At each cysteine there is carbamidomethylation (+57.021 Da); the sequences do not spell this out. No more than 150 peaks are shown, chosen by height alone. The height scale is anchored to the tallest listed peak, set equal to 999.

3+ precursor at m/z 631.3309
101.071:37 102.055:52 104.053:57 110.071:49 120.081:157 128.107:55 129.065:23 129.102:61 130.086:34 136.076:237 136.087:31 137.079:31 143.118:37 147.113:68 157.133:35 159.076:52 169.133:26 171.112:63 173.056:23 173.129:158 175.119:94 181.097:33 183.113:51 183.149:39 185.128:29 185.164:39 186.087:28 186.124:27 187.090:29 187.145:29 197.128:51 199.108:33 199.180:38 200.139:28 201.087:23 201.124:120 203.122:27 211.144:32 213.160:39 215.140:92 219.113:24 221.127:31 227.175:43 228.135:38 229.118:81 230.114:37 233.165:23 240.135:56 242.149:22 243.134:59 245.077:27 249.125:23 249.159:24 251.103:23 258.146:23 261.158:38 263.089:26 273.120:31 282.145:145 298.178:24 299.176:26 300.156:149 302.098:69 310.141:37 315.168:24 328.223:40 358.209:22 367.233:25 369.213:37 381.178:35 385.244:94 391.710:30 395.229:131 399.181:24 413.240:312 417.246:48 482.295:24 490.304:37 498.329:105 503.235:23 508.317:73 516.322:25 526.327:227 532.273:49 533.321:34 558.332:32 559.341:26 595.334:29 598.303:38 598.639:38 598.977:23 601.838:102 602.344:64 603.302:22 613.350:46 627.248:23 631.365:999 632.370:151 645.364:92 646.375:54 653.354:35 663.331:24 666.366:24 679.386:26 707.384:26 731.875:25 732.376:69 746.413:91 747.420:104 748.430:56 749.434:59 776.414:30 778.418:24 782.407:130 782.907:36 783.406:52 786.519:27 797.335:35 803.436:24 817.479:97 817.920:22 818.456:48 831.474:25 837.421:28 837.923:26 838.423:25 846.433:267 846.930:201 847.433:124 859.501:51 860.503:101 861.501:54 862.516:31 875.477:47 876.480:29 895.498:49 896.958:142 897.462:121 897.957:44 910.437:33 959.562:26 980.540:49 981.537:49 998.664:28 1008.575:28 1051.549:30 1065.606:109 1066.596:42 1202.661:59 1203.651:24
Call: VTGATMEHGLLHIDLER [firm]
Modifications: none; Chemical formula: C81H134N24O26S; Calculated mass: 1890.9622 Da; Precursor error: +4.6 ppm; Matched intensity: 29%; Observed mass: 1890.971 Da
Matched peaks: 175.119 y1+, 417.246 y3+, 532.273 y4+, 645.364 y5+, 782.407 y6+, 391.710 y6++, 895.498 y7+, 1008.575 y8+, 1065.606 y9+, 1202.661 y10+, 601.838 y10++, 666.366 y11++, 731.875 y12++, 817.920 y14++, 846.433 y15++, 896.958 y16++, 598.303 y16+++, 201.124 b2+, 258.146 b3+, 837.421 y15-H2O++, 183.113 b2-H2O+, 240.135 b3-H2O+, 173.129 a2+, 230.114 int(TGA), 102.055 imm. E, 104.053 imm. M, 110.071 imm. H, 598.639 y16+++ iso1, 598.977 y16+++ iso2, 602.344 y10++ iso1, 783.406 y6+ iso1, 837.923 y15-H2O++ iso1, 838.423 y15-H2O++ iso2, 846.930 y15++ iso1, 847.433 y15++ iso2, 897.462 y16++ iso1, 897.957 y16++ iso2

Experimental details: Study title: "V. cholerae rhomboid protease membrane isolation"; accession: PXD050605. Sample: Vibrio cholerae O1 biovar El Tor str. N16961. The sample: strain: N16961; material: membrane fraction; fraction: gel band 10. Digest: trypsin. MS/MS acquired on Orbitrap Fusion Lumos.